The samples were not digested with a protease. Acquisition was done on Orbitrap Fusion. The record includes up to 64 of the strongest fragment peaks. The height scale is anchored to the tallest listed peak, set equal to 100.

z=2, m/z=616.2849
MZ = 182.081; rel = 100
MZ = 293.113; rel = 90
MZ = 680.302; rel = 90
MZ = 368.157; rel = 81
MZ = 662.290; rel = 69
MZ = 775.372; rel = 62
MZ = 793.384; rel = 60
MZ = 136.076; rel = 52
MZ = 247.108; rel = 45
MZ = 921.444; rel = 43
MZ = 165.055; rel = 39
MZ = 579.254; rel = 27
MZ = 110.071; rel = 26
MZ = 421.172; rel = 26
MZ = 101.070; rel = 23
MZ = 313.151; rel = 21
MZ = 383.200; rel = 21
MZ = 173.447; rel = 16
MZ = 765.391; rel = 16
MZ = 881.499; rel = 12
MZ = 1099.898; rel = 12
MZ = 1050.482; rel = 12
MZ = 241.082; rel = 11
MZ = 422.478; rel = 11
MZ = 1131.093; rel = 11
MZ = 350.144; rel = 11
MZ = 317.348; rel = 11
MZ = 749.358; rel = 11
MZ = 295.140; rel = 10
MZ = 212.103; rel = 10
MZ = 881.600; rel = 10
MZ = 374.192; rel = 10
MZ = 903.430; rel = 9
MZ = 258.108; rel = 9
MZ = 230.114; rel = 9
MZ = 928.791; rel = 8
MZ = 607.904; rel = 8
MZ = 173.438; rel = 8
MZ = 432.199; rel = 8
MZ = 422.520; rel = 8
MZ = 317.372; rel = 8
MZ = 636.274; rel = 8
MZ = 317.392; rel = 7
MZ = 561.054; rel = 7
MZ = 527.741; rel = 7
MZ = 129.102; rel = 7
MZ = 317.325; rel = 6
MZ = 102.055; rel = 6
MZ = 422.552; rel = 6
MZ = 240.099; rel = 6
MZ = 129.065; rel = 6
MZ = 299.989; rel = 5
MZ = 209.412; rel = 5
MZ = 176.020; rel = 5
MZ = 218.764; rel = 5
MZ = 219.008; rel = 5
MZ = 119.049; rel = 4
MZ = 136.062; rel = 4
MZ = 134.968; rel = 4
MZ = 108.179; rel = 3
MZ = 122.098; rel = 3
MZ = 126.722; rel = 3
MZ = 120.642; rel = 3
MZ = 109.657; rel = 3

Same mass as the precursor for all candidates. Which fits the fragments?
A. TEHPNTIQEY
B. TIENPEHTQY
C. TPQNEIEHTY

A. Matched b and y fragment ions: 7 for A, 2 for B and 2 for C.

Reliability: high
Matched peaks:
m/z 101.070: immonium Q
m/z 102.055: immonium E
m/z 110.071: immonium H
m/z 136.076: immonium Y
m/z 182.081: y_1
m/z 212.103: internal-PN
m/z 230.114: internal-QE-CO
m/z 240.099: internal-QE-H2O
m/z 258.108: internal-QE
m/z 293.113: y_2-H2O
m/z 295.140: internal-PNT-H2O
m/z 313.151: internal-PNT
m/z 350.144: b_3-H2O
m/z 368.157: b_3
m/z 421.172: y_3-H2O
m/z 579.254: b_5
m/z 662.290: b_6-H2O
m/z 680.302: b_6
m/z 765.391: a_7
m/z 775.372: b_7-H2O
m/z 793.384: b_7
m/z 903.430: b_8-H2O
m/z 921.444: b_8
m/z 1050.482: b_9